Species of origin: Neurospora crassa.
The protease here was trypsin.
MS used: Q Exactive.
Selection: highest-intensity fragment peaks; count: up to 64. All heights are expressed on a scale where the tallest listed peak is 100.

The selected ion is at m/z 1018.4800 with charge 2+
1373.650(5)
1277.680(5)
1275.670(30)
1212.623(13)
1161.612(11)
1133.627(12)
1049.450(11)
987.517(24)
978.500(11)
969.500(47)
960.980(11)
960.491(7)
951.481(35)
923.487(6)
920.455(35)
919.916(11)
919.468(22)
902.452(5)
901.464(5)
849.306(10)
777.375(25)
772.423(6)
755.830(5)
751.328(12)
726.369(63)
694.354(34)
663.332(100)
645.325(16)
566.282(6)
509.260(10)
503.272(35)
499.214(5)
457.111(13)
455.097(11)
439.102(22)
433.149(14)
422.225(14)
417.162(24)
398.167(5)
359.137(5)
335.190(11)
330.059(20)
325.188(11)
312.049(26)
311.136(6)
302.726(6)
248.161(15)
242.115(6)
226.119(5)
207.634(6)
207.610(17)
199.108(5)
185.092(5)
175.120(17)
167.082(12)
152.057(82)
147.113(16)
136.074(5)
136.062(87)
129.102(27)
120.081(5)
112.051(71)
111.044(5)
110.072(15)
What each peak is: 147.113: y1 +K; 248.161: y2 +T; 335.190: y3 +S; 422.225: y4 +S; 509.260: y5 +S; 566.282: y6 +G; 663.332: y7 +P; 777.375: y8 +N; 987.517: y10 +PI; 1212.623: y12 +PQ; 503.272: b4; 1049.450: b9; 1373.650: b12 +PIN; 129.102: y1-H2O; 645.325: y7-H2O; 726.369: b7-H3PO4; 951.481: b9-H3PO4; 1161.612: b11-H3PO4; 1275.670: b12-H3PO4; 969.500: prec-H3PO4++; 226.119: int PQ; 242.115: int PGS; 325.188: int PIN; 120.081: imm F
Ranking: {"FAQRPGS[Phospho]PQPINPGSSSTK": "firm"}
Formula: C84H135N26O31P
Calculated mass: 2034.9524 Da
Mass error: -3.4 ppm
Matched intensity: 44%
Bond coverage: 11 of 18
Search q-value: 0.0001
Protein: histidine kinase (NCU01823, Q7RWB9)
Organism: Neurospora crassa
Observed mass: 2034.945 Da